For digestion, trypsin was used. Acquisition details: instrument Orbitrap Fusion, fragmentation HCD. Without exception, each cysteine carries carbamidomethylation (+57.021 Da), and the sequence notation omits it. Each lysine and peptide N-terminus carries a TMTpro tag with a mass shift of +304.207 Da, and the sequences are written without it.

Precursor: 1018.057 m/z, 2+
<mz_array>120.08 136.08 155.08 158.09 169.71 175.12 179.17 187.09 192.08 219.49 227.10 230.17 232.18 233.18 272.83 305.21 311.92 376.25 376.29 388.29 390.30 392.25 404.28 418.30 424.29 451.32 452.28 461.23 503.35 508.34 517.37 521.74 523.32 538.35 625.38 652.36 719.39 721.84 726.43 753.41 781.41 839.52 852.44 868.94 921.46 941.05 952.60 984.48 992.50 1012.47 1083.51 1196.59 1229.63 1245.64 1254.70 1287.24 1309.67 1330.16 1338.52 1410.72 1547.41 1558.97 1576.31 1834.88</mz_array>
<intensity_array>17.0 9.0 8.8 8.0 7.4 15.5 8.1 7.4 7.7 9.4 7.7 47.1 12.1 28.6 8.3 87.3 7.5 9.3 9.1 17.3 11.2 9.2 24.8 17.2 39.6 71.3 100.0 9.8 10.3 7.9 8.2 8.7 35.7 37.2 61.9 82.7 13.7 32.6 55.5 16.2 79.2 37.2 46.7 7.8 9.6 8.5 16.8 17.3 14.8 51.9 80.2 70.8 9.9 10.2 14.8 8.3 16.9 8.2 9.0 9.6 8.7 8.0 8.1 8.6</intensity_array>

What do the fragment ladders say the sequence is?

At charge 2+, a precursor m/z of 1018.057 gives a neutral mass of 2034.099 Da.

y-ion series, C-terminus onward, starting at 19.018 (water plus a proton):
y1 451.32: +432.30 = K(+304.21)
y2 538.35: +87.03 = S
y3 625.38: +87.03 = S
y4 726.43: +101.05 = T
y5 839.52: +113.09 = L/I
y6 952.60: +113.08 = L/I
y ion 1254.70: +302.10 = an open gap
The gap from the last y ion to the whole peptide (MH+) is 780.41, which corresponds to an open gap

The b series goes from the N-terminus, and its starting value is a proton (1.007):
b1 452.28: +451.27 = F with the terminal +304.21
b2 523.32: +71.04 = A
b3 652.36: +129.04 = E
b4 781.41: +129.05 = E
b5 852.44: +71.03 = A
b6 1012.47: +160.03 = C(+57.02)
b7 1083.51: +71.04 = A
b8 1196.59: +113.08 = L/I
b9 1309.67: +113.08 = L/I
b10 1410.72: +101.05 = T
Step from the last b ion to MH+ less water: 606.38 = an open gap

Peptide: FAEEACALLTSSK | calculated mass: 2034.095 Da. Caveat: nothing in these steps tells L from I.

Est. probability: 99%
Fragment annotation: immonium F = 120.08 | intact tag = 305.21 | a1 = 424.29 | y1 = 451.32 | b1 = 452.28 | b2 = 523.32 | y2 = 538.35 | y3 = 625.38 | b3 = 652.36 | y4 = 726.43 | a4 = 753.41 | b4 = 781.41 | y5 = 839.52 | b5 = 852.44 | y6 = 952.60 | a6 = 984.48 | b6 = 1012.47 | b7 = 1083.51 | b8 = 1196.59 | y9 = 1254.70 | b9 = 1309.67 | b10 = 1410.72